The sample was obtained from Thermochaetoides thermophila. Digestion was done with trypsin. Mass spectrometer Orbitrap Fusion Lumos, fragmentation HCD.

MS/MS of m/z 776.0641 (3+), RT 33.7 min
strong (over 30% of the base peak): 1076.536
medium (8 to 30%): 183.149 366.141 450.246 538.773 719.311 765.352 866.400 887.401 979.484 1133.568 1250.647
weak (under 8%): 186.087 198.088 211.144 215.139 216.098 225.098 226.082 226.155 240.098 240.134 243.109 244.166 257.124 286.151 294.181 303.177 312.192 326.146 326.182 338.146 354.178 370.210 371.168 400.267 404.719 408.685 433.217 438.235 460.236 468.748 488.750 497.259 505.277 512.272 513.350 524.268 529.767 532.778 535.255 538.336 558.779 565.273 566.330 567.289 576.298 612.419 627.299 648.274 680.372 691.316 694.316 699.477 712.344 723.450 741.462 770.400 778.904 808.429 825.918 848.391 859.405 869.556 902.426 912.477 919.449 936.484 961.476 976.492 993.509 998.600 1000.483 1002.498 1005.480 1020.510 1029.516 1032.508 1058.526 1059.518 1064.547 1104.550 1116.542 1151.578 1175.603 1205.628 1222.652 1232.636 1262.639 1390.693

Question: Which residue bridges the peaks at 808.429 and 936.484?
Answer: Observed 128.055, residue mass 128.059, matched to glutamine (Q).

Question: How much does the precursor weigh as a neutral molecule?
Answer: Neutral mass = 3 × (m/z − 1.00728) = 2325.170 Da.

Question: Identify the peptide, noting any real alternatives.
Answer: KPSGPVNQQGASVPLTAEDFQR
Estimated confidence: near certain

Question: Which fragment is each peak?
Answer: 183.149 -> int(PL-CO); 186.087 -> int(QG); 198.088 -> int(GAS-H2O); 211.144 -> int(PL); 215.139 -> int(LT); 216.098 -> int(GAS); 226.155 -> b(2); 243.109 -> int(NQ); 257.124 -> int(QQ); 286.151 -> y(2)-NH3; 294.181 -> int(PLT-H2O); 303.177 -> y(2); 312.192 -> int(PLT); 370.210 -> b(4); 371.168 -> int(NQQ); 404.719 -> b(8)^2; 433.217 -> y(3)-NH3; 438.235 -> int(PSGPV); 450.246 -> y(3); 460.236 -> b(9)-NH3^2; 468.748 -> b(9)^2; 488.750 -> b(10)-NH3^2; 497.259 -> b(10)^2; 512.272 -> int(PLTAE); 524.268 -> b(11)-NH3^2; 529.767 -> y(9)-H2O^2; 532.778 -> b(11)^2; 538.336 -> a(6); 538.773 -> y(9)^2; 565.273 -> y(4); 566.330 -> b(6); 567.289 -> b(12)-H2O^2; 576.298 -> b(12)^2; 627.299 -> int(PLTAED); 680.372 -> b(7); 694.316 -> y(5); 765.352 -> y(6); 808.429 -> b(8); 848.391 -> y(7)-H2O; 866.400 -> y(7); 936.484 -> b(9); 961.476 -> y(8)-H2O; 976.492 -> b(10)-NH3; 979.484 -> y(8); 993.509 -> b(10); 1058.526 -> y(9)-H2O; 1059.518 -> y(9)-NH3; 1064.547 -> b(11); 1076.536 -> y(9); 1133.568 -> b(12)-H2O; 1151.578 -> b(12); 1175.603 -> y(10); 1222.652 -> a(13); 1232.636 -> b(13)-H2O; 1250.647 -> b(13); 1262.639 -> y(11); 1390.693 -> y(13)

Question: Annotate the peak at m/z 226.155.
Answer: That peak, m/z 226.155, is b(2): the first 2 residues (KP), charge 1+.